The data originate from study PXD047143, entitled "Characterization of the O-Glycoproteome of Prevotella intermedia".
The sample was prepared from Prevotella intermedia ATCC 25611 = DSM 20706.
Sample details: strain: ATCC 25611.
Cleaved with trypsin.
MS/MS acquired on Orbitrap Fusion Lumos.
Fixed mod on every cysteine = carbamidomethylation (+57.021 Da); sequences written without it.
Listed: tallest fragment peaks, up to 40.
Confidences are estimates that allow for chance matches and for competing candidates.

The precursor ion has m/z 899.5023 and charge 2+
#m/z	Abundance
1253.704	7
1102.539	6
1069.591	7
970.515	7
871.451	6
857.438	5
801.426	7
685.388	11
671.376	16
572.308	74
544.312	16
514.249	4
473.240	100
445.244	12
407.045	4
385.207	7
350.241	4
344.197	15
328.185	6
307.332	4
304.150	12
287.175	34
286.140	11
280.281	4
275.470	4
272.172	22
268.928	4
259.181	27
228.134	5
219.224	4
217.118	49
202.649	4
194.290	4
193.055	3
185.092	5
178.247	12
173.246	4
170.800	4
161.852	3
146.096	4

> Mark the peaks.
{"y2": 217.118, "y3": 304.150, "b5": 572.308, "b6": 685.388, "b8": 871.451, "b9": 970.515, "b10": 1069.591, "b12": 1253.704, "y3-18": 286.140, "a5": 544.312, "internal ADVV": 385.207}

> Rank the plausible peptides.
SKNELIADVVALLQSPT 99%